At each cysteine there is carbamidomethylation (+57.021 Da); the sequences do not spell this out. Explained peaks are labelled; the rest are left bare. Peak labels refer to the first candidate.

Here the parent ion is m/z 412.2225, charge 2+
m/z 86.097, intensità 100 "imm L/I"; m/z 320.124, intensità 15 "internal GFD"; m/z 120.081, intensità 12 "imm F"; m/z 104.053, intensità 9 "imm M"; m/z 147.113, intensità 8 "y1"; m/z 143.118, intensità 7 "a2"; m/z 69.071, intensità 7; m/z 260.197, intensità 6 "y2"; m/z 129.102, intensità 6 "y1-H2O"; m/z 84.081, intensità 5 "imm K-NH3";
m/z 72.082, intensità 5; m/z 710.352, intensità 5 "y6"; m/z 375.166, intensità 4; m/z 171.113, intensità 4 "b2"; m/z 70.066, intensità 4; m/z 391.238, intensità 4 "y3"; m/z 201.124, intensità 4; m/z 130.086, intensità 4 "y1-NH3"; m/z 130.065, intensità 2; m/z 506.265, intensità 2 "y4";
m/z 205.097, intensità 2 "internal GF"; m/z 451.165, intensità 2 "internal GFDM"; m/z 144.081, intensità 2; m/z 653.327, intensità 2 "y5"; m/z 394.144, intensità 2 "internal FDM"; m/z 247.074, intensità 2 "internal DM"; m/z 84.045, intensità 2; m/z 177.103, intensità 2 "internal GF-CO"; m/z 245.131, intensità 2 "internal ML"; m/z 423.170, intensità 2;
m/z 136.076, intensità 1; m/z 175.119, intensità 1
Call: IGFDMLK
Est. probability: 0.99
Other possibilities: -
Calculated monoisotopic mass: 822.4310 Da | Bonds covered: 6 of 6 | Neutral mass: 822.430 Da | Residues the ladder does not order: none

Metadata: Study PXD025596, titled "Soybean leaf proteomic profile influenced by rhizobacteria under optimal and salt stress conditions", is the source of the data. The sample was prepared from Glycine max. Recorded for this sample: material: leaf; setting: growth chamber, vermiculite; time: 28 days after planting. Protease used: trypsin. Data acquired on Q Exactive HF.